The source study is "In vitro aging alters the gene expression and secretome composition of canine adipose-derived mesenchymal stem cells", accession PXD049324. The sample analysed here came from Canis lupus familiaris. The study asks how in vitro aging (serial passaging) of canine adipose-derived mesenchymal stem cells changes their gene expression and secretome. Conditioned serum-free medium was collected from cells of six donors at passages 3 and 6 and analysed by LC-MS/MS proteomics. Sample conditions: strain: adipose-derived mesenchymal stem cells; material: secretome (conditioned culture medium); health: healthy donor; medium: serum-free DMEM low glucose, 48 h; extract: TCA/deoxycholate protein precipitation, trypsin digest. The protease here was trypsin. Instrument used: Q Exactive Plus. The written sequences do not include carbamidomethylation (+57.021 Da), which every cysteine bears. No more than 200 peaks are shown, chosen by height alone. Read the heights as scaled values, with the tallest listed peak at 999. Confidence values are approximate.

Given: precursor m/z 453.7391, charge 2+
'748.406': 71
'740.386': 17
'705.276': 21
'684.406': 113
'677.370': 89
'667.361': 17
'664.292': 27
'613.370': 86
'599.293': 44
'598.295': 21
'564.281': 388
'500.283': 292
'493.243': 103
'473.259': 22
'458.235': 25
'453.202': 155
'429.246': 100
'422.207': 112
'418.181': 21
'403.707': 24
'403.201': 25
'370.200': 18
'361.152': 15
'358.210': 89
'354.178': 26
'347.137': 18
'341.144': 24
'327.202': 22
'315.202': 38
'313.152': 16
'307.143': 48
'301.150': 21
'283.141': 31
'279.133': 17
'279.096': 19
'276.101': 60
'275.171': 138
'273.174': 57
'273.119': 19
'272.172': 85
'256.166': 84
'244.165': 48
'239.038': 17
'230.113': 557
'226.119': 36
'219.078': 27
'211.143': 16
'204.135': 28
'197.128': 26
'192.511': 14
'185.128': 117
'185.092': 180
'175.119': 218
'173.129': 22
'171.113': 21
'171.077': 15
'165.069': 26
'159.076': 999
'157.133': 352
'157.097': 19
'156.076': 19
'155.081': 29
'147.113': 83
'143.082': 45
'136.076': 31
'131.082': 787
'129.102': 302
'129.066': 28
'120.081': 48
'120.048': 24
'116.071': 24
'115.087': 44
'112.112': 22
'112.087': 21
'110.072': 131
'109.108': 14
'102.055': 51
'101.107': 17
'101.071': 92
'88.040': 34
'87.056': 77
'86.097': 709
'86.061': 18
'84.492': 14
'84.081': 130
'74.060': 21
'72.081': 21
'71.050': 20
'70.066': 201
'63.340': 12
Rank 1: SAAIAAM(ox)QK, confident
Precursor error: -0.4 ppm; Intensity explained: 72%; Bonds covered: 7 of 8; Neutral mass: 905.464 Da; Specificity: one end was not made by the enzyme; Order not shown by the fragments: S1-A2
Peak identities: 84.08: immonium K-NH3; 86.10: immonium L/I; 101.07: immonium Q; 101.11: immonium K; 115.09: internal-AA-CO; 129.10: y_1-H2O; 131.08: a_2; 143.08: internal-AA; 147.11: y_1; 157.13: internal-AI-CO; 159.08: b_2; 185.13: internal-AI; 219.08: internal-AM(ox); 230.11: b_3; 256.17: internal-AAI; 275.17: y_2; 276.10: internal-M(ox)Q; 327.20: internal-AAIA; 347.14: internal-AM(ox)Q; 358.21: y_3-CH4SO; 403.20: internal-IAAM(ox); 422.21: y_3; 429.25: y_4-CH4SO; 493.24: y_4; 500.28: y_5-CH4SO; 564.28: y_5; 613.37: y_6-CH4SO; 677.37: y_6; 684.41: y_7-CH4SO; 748.41: y_7